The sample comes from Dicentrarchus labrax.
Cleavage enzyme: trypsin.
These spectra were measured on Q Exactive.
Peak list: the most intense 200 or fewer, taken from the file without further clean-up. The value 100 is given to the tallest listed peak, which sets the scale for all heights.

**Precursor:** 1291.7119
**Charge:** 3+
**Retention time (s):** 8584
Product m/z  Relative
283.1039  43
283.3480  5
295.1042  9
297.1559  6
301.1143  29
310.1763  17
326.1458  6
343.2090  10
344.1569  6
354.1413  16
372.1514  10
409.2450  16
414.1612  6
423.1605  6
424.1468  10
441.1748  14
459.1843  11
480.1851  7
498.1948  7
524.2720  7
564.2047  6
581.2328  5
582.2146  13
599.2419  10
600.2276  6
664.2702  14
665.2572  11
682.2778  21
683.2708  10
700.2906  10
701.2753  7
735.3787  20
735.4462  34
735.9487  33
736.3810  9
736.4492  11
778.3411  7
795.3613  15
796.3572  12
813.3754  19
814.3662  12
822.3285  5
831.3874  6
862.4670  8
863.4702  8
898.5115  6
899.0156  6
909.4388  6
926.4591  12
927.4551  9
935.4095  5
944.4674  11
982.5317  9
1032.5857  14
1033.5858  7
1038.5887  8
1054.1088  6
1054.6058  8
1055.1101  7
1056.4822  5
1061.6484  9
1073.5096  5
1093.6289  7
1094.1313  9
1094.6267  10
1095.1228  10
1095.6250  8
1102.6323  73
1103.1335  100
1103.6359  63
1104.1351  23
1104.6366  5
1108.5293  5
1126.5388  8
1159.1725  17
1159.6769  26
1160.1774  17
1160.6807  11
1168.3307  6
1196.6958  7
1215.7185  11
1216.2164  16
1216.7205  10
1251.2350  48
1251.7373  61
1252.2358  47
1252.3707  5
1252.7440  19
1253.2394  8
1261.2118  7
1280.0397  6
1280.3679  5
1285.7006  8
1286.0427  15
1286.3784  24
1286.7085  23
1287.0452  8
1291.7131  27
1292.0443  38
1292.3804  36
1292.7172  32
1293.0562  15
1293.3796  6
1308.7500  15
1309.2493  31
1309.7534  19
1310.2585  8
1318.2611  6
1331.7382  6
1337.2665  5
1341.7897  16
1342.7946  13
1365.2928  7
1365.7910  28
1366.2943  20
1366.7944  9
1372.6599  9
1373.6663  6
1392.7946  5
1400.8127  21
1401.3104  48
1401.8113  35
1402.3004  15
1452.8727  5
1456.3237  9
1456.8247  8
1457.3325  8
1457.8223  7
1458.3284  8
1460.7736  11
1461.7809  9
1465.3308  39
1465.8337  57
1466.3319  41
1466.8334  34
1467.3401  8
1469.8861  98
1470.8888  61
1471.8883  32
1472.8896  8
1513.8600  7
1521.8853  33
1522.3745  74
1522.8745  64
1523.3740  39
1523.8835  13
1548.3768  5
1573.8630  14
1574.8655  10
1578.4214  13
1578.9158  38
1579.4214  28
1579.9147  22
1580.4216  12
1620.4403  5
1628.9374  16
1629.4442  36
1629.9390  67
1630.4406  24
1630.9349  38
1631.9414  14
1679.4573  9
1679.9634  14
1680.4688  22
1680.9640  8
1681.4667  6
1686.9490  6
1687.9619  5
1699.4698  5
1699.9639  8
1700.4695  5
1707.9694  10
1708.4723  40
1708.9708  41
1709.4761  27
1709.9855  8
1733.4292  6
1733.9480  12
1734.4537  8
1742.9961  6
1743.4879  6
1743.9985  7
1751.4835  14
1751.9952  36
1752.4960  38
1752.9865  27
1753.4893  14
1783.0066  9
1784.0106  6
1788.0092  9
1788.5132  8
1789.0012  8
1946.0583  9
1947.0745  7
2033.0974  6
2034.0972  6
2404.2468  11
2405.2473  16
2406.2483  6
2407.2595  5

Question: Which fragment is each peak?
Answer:
310.1763	y2
409.2450	y3
524.2720	y4
862.4670	y7
1341.7897	y11
1469.8861	y12
735.4462	y12(2+)
1783.0066	y15
1054.1088	y18(2+)
1102.6323	y19(2+)
1159.1725	y20(2+)
1215.7185	y21(2+)
1251.2350	y22(2+)
1308.7500	y23(2+)
1365.2928	y24(2+)
1400.8127	y25(2+)
1465.3308	y26(2+)
1521.8853	y27(2+)
1578.4214	y28(2+)
1628.9374	y29(2+)
1679.4573	y30(2+)
1707.9694	y31(2+)
1751.4835	y32(2+)
301.1143	b3
372.1514	b4
459.1843	b5
831.3874	b9
944.4674	b10
1073.5096	b11
1372.6599	b14
2404.2468	b24
1093.6289	y19-H2O(2+)
1456.3237	y26-H2O(2+)
1699.4698	y31-NH3(2+)
283.1039	b3-H2O
354.1413	b4-H2O
441.1748	b5-H2O
498.1948	b6-H2O
599.2419	b7-H2O
600.2276	b7-NH3
700.2906	b8-H2O
701.2753	b8-NH3
813.3754	b9-H2O
814.3662	b9-NH3
926.4591	b10-H2O
1056.4822	b11-NH3
1126.5388	b12-H2O
344.1569	a4
1285.7006	precursor-H2O(3+)
1291.7131	precursor(3+)
735.9487	y12(2+) isotope
736.4492	y12(2+) 2nd isotope
863.4702	y7 isotope
927.4551	b10-H2O isotope
1054.6058	y18(2+) isotope
1055.1101	y18(2+) 2nd isotope
1094.1313	y19-H2O(2+) isotope
1094.6267	y19-H2O(2+) 2nd isotope
1095.1228	y19-H2O(2+) 3rd isotope
1103.1335	y19(2+) isotope
1103.6359	y19(2+) 2nd isotope
1104.1351	y19(2+) 3rd isotope
1159.6769	y20(2+) isotope
1160.1774	y20(2+) 2nd isotope
1160.6807	y20(2+) 3rd isotope
1216.2164	y21(2+) isotope
1216.7205	y21(2+) 2nd isotope
1251.7373	y22(2+) isotope
1252.2358	y22(2+) 2nd isotope
1252.7440	y22(2+) 3rd isotope
1286.0427	precursor-H2O(3+) isotope
1286.3784	precursor-H2O(3+) 2nd isotope
1286.7085	precursor-H2O(3+) 3rd isotope
1292.0443	precursor(3+) isotope
1292.3804	precursor(3+) 2nd isotope
1292.7172	precursor(3+) 3rd isotope
1309.2493	y23(2+) isotope
1309.7534	y23(2+) 2nd isotope
1310.2585	y23(2+) 3rd isotope
1342.7946	y11 isotope
1373.6663	b14 isotope
1401.3104	y25(2+) isotope
1401.8113	y25(2+) 2nd isotope
1456.8247	y26-H2O(2+) isotope
1457.3325	y26-H2O(2+) 2nd isotope
1457.8223	y26-H2O(2+) 3rd isotope
1465.8337	y26(2+) isotope
1466.3319	y26(2+) 2nd isotope
1466.8334	y26(2+) 3rd isotope
1470.8888	y12 isotope
1471.8883	y12 2nd isotope
1472.8896	y12 3rd isotope
1522.3745	y27(2+) isotope
1522.8745	y27(2+) 2nd isotope
1523.3740	y27(2+) 3rd isotope
1578.9158	y28(2+) isotope
1579.4214	y28(2+) 2nd isotope
1579.9147	y28(2+) 3rd isotope
1629.4442	y29(2+) isotope
1629.9390	y29(2+) 2nd isotope
1630.4406	y29(2+) 3rd isotope
1679.9634	y30(2+) isotope
1680.4688	y30(2+) 2nd isotope
1680.9640	y30(2+) 3rd isotope
1699.9639	y31-NH3(2+) isotope
1700.4695	y31-NH3(2+) 2nd isotope
1708.4723	y31(2+) isotope
1708.9708	y31(2+) 2nd isotope
1709.4761	y31(2+) 3rd isotope
1751.9952	y32(2+) isotope
1752.4960	y32(2+) 2nd isotope
1752.9865	y32(2+) 3rd isotope
1784.0106	y15 isotope
2405.2473	b24 isotope
2406.2483	b24 2nd isotope
2407.2595	b24 3rd isotope

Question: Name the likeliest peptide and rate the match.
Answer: EGNASGTTLLEALDAILPPARPTDKPLRLPLQDVYK, 99%

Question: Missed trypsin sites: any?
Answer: Total missed: 1 (after R28).

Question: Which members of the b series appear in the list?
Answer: b3, b4, b5, b9, b10, b11, b14 and b24.

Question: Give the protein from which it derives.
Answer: Elongation factor 1-alpha (ef1-alpha, Q5QQ48), residues 148 to 183 (other genes whose proteins hold it: 1).

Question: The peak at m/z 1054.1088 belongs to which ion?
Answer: Peak at m/z 1054.1088, assigned y18(2+): the last 18 residues (PARPTDKPLRLPLQDVYK), charge 2+.